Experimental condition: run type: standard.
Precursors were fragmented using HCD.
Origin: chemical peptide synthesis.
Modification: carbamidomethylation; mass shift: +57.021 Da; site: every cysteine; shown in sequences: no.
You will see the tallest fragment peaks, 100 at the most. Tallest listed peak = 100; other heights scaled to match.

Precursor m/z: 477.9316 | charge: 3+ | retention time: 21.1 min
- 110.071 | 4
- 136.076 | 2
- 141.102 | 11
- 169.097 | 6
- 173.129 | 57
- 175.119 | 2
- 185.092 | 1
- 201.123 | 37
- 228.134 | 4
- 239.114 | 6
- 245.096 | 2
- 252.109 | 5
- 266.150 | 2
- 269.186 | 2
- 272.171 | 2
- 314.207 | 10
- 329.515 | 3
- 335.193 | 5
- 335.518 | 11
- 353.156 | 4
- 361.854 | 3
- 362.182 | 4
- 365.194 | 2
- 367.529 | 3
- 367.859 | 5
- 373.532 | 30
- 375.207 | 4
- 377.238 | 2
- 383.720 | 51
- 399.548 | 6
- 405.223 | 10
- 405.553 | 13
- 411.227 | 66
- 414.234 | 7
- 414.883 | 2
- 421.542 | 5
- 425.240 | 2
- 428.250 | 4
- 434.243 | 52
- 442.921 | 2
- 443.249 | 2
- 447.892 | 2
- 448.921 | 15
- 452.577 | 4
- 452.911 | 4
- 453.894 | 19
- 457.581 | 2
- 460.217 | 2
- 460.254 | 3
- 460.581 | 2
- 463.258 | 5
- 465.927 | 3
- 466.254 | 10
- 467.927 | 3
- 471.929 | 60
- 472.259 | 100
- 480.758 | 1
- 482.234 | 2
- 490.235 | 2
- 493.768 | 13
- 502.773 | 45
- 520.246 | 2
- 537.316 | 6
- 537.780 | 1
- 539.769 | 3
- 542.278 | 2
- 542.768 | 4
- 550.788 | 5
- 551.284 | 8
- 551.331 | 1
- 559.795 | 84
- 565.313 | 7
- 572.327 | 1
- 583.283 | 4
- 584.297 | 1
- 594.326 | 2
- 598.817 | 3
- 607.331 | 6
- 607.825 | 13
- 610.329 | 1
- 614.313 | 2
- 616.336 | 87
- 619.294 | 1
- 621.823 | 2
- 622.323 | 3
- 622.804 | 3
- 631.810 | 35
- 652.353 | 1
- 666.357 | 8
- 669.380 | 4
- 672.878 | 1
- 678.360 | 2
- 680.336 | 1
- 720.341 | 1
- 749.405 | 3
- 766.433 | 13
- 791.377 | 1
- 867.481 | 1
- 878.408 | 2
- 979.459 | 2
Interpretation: SLLNHTPPSGRPR
Confidence in the match: 0.99
Formula: C61H102N22O18
Precursor error: -0.9 ppm
Bonds covered: 10 of 12
Ions assigned: immonium H (110.071); a2 (173.129); y1 (175.119); int(PS) (185.092); b2 (201.123); int(LN) (228.134); int(HT) (239.114); int(NH) (252.109); y2 (272.171); b3 (314.207); y6++ (335.193); int(NHT) (353.156); int(LNH) (365.194); y10+++ (373.532); y7-NH3++ (375.207); y7++ (383.720); b4-NH3 (411.227); y8-H2O++ (425.240); b4 (428.250); y8++ (434.243); y12+++ (448.921); precursor-H2O+++ (471.929); precursor-NH3+++ (472.259); y9-H2O++ (493.768); y9++ (502.773); a5 (537.316); y10-H2O++ (550.788); y10-NH3++ (551.284); y10++ (559.795); b5 (565.313); y5 (572.327); y11-H2O++ (607.331); y11-NH3++ (607.825); y11++ (616.336); y6-NH3 (652.353); b6 (666.357); y6 (669.380); y12++ (672.878); y7-NH3 (749.405); y7 (766.433); y8 (867.481)